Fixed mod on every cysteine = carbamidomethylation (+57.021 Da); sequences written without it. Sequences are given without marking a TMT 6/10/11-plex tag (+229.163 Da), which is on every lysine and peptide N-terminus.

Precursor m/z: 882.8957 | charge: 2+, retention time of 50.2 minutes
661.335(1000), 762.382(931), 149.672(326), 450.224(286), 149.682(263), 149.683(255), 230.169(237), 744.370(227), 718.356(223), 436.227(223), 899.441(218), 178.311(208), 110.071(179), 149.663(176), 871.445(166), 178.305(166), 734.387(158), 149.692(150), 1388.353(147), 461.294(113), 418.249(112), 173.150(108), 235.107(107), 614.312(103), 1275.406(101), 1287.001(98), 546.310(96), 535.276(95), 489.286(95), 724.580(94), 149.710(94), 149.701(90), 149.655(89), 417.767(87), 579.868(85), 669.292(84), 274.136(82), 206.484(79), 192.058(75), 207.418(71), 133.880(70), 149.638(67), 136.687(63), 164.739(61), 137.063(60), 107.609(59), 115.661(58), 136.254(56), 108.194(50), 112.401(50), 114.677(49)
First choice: STAGDTHLGGEDFDN, probability 99%
Mods: only the fixed ones | Calculated monoisotopic mass: 1763.7801 Da | Precursor error: -1.9 ppm | Share of listed intensity explained: 48% | Cleavages seen: 7 of 14 | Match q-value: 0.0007 | Neutral mass: 1763.777 Da | Cleavage: one end was not made by the enzyme | Order taken from the database: S1-T2, L8-G9, G10-N15
Fragment annotation:
ion	m/z
imm(H)	110.071
cleaved tag	230.169
b2	418.249
b7²⁺	450.224
a3	461.294
b3	489.286
b9²⁺	535.276
b4	546.310
b5	661.335
a6	734.387
b6-H2O	744.370
b6	762.382
a7	871.445
b7	899.441

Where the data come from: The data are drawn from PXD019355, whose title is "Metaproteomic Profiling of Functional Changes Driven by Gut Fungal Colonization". The sample was taken from Mus musculus. Sample conditions: material: jejunal tissue. Digestion protease: trypsin. Note that the data were acquired on Orbitrap Fusion Lumos with HCD fragmentation.